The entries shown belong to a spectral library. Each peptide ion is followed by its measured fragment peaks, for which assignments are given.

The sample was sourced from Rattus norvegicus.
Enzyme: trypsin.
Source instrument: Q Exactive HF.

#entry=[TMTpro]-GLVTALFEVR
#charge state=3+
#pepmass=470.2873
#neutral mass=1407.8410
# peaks
112.087 <11> = imm R-NH3
115.086 <15>
116.070 <17>
120.081 <189> = imm F
142.097 <28>
145.097 <113> = internal TA-CO
157.133 <67> = internal AL-CO
158.092 <60> = y1-NH3
173.092 <69> = internal TA
175.119 <193> = y1
183.113 <45> = internal VT-H2O
185.128 <22> = internal AL
201.123 <30> = internal VT
229.118 <12> = internal EV
230.170 <17>
233.165 <65> = internal LF-CO
249.123 <33> = internal FE-CO
257.161 <88> = y2-NH3
261.160 <41> = internal LF
274.187 <382> = y2
277.118 <85> = internal FE
286.176 <23> = internal TAL
305.214 <17> = tag ion
332.196 <18> = y5²⁺
348.256 <24>
361.232 <13>
362.236 <289> = b1
368.192 <30>
376.187 <17> = internal FEV
385.219 <23> = y3-H2O
386.203 <19> = y3-NH3
390.202 <32> = internal LFE
403.230 <186> = y3
447.325 <208> = a2
451.320 <15>
452.283 <32>
461.239 <12> = internal ALFE
474.316 <40>
475.320 <1000> = b2
533.271 <46> = y4-NH3
546.393 <83> = a3
550.298 <741> = y4
573.385 <20>
574.388 <479> = b3
629.430 <13>
631.409 <51>
631.447 <11>
646.355 <16> = y5-NH3
647.441 <15> = a4
657.425 <517> = b4-H2O
663.382 <534> = y5
675.436 <315> = b4
700.467 <90>
702.446 <20>
718.478 <31> = a5
728.462 <103> = b5-H2O
734.419 <374> = y6
746.473 <196> = b5
791.440 <32>
817.455 <21> = y7-H2O
835.466 <336> = y7
845.450 <12>
859.556 <20> = b6
END
P(correct): 99%